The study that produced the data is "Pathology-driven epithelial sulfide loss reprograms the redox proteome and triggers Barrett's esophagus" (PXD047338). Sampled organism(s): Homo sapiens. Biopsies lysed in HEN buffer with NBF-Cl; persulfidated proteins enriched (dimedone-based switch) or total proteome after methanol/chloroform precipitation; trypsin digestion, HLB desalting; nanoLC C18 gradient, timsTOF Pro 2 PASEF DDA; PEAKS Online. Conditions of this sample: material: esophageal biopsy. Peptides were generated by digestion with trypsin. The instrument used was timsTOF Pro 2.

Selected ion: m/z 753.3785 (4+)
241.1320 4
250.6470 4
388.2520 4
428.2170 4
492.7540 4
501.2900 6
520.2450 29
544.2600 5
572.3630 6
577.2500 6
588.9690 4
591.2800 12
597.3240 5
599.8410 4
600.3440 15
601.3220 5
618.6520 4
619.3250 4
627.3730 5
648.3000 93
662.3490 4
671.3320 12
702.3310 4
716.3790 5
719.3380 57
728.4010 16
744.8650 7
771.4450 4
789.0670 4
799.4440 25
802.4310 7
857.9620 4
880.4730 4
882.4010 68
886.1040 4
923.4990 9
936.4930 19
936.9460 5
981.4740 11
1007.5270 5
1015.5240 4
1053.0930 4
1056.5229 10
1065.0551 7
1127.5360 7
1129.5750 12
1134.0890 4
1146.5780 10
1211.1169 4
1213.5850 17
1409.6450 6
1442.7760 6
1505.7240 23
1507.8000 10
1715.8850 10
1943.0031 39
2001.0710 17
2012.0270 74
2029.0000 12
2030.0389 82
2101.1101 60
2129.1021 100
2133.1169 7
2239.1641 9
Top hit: RSLGSVQAPSYGARPVSSAASVYAGAGGSGSR
Posterior probability: 0.90
Modified residues: none; Intensity explained: 72%; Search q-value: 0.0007; From protein: Keratin, type I cytoskeletal 18 (KRT18, P05783); Protein positions: 14-45; Organism: Homo sapiens; Measured neutral mass: 3009.485 Da; Specificity: one end was not made by the enzyme; Order not shown by the fragments: R1-V6, P9-Y11, G12-A19, G27-R32
Ions assigned: y6 (520.2450); y7 (591.2800); b6 (600.3440); y8 (648.3000); y9 (719.3380); b7 (728.4010); a8 (771.4450); b8 (799.4440); y10 (882.4010); b19++ (936.4930); y11 (981.4740); b21++ (1015.5240); b22++ (1065.0551); b11-NH3 (1129.5750); b11 (1146.5780); b20 (1943.0031); b21-H2O (2012.0270); b21 (2030.0389); a22 (2101.1101); b22 (2129.1021)